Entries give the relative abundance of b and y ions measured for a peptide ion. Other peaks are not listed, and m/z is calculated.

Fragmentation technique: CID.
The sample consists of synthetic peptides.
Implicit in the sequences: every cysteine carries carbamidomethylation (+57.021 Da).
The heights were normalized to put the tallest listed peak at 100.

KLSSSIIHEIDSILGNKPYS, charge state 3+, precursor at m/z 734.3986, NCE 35
242.186 2 b(2)+
269.113 2 y(2)+
329.218 1 b(3)+
333.166 1 y(6)++
365.229 2 b(7)++
366.166 11 y(3)+
416.250 1 b(4)+
433.758 7 b(8)++
446.250 2 y(8)++
489.766 6 y(9)++
494.261 11 y(4)+
498.280 21 b(9)++
503.282 2 b(5)+
547.280 8 y(10)++
554.822 22 b(10)++
603.822 10 y(11)++
608.304 18 y(5)+
612.335 39 b(11)++
616.366 15 b(6)+
655.851 30 b(12)++
665.325 75 y(6)+
712.393 54 b(13)++
729.451 1 b(7)+
768.935 100 b(14)++
778.409 54 y(7)+
793.415 5 y(14)++
797.446 13 b(15)++
854.467 24 b(16)++
866.509 8 b(8)+
891.493 9 y(8)+
893.473 6 y(16)++
918.515 43 b(17)++
936.989 8 y(17)++
967.041 6 b(18)++
978.525 22 y(9)+
980.505 28 y(18)++
995.552 8 b(9)+
1037.047 21 y(19)++
1048.573 17 b(19)++
1093.552 13 y(10)+
1108.636 4 b(10)+
1206.636 7 y(11)+
1223.663 2 b(11)+
1310.695 1 b(12)+
1335.679 3 y(12)+
1423.779 1 b(13)+
1536.863 1 b(14)+
1707.928 1 b(16)+

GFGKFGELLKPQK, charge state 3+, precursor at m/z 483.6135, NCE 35
138.089 1 y(2)++
147.113 2 y(1)+
205.097 6 b(2)+
250.663 1 y(4)++
262.119 2 b(3)+
269.145 1 b(5)++
275.171 1 y(2)+
307.205 3 y(5)++
362.177 1 b(7)++
363.747 18 y(6)++
372.224 22 y(3)+
390.214 3 b(4)+
428.269 2 y(7)++
456.779 11 y(8)++
475.261 10 b(9)++
500.319 14 y(4)+
530.313 22 y(9)++
537.282 3 b(5)+
539.308 2 b(10)++
594.303 10 b(6)+
594.361 10 y(10)++
613.403 23 y(5)+
622.872 100 y(11)++
651.864 8 b(12)++
696.406 2 y(12)++
723.346 17 b(7)+
726.487 5 y(6)+
836.430 8 b(8)+
855.530 1 y(7)+
912.551 2 y(8)+
949.514 7 b(9)+
1059.620 2 y(9)+
1077.609 2 b(10)+
1174.662 1 b(11)+
1187.715 1 y(10)+

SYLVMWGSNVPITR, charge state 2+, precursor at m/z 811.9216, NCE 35
251.103 1 b(2)+
276.167 2 y(2)+
364.187 6 b(3)+
389.251 1 y(3)+
422.238 1 y(8)++
463.255 6 b(4)+
486.303 100 y(4)+
515.277 1 y(9)++
580.798 1 y(10)++
585.372 15 y(5)+
594.296 6 b(5)+
630.332 2 y(11)++
686.874 4 y(12)++
699.415 5 y(6)+
768.406 1 y(13)++
780.375 13 b(6)+
786.447 10 y(7)+
837.396 4 b(7)+
843.468 35 y(8)+
924.428 3 b(8)+
1029.548 27 y(9)+
1038.471 7 b(9)+
1137.540 70 b(10)+
1160.588 17 y(10)+
1234.593 1 b(11)+
1259.656 4 y(11)+
1347.677 3 b(12)+
1372.741 1 y(12)+
1448.724 3 b(13)+

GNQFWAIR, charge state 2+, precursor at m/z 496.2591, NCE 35
172.072 9 b(2)+
175.119 33 y(1)+
273.163 1 y(4)++
288.203 37 y(2)+
300.130 22 b(3)+
346.698 1 y(5)++
359.240 81 y(3)+
410.727 62 y(6)++
447.199 40 b(4)+
467.748 22 y(7)++
545.319 100 y(4)+
633.278 35 b(5)+
692.388 91 y(5)+
704.315 22 b(6)+
817.399 38 b(7)+
820.446 24 y(6)+
934.489 1 y(7)+

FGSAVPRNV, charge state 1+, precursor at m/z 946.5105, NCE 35
292.129 1 b(3)+
363.166 6 b(4)+
388.230 2 y(3)+
462.235 10 b(5)+
485.283 82 y(4)+
559.287 4 b(6)+
584.352 17 y(5)+
655.389 19 y(6)+
715.389 100 b(7)+
742.421 14 y(7)+
799.442 11 y(8)+
829.432 93 b(8)+

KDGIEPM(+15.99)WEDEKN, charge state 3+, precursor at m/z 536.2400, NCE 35
244.129 14 b(2)+
253.116 1 y(4)++
261.156 8 y(2)+
272.142 1 b(5)++
301.151 1 b(3)+
317.638 1 y(5)++
320.669 15 b(6)++
390.198 23 y(3)+
394.186 61 b(7)++
410.677 52 y(6)++
414.235 29 b(4)+
484.195 7 y(7)++
487.226 44 b(8)++
505.225 77 y(4)+
543.277 63 b(5)+
551.747 40 b(9)++
597.243 14 y(9)++
609.261 12 b(10)++
634.268 46 y(5)+
640.330 8 b(6)+
653.785 2 y(10)++
673.782 16 b(11)++
682.295 5 y(11)++
737.830 100 b(12)++
739.809 9 y(12)++
787.365 42 b(7)+
820.347 73 y(6)+
967.383 2 y(7)+
973.445 8 b(8)+
1064.435 1 y(8)+
1102.487 1 b(9)+
1193.478 1 y(9)+
1217.514 1 b(10)+
1346.557 3 b(11)+

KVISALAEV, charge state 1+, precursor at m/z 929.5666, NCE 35
318.166 1 y(3)+
341.255 3 b(3)+
428.287 4 b(4)+
431.250 1 y(4)+
499.324 9 b(5)+
502.287 1 y(5)+
589.319 2 y(6)+
612.408 36 b(6)+
683.445 56 b(7)+
702.403 3 y(7)+
801.472 1 y(8)+
812.488 100 b(8)+

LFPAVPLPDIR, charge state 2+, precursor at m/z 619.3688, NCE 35
175.119 1 y(1)+
261.160 2 b(2)+
288.203 5 y(2)+
355.713 1 y(6)++
358.213 1 b(3)+
403.230 1 y(3)+
405.248 1 y(7)++
429.250 2 b(4)+
489.293 100 y(9)++
500.283 4 y(4)+
528.318 30 b(5)+
562.827 1 y(10)++
613.367 1 y(5)+
625.371 1 b(6)+
710.420 48 y(6)+
738.455 1 b(7)+
809.488 3 y(7)+
835.508 1 b(8)+
880.525 1 y(8)+
950.535 2 b(9)+
977.578 6 y(9)+
1063.619 1 b(10)+
1124.646 1 y(10)+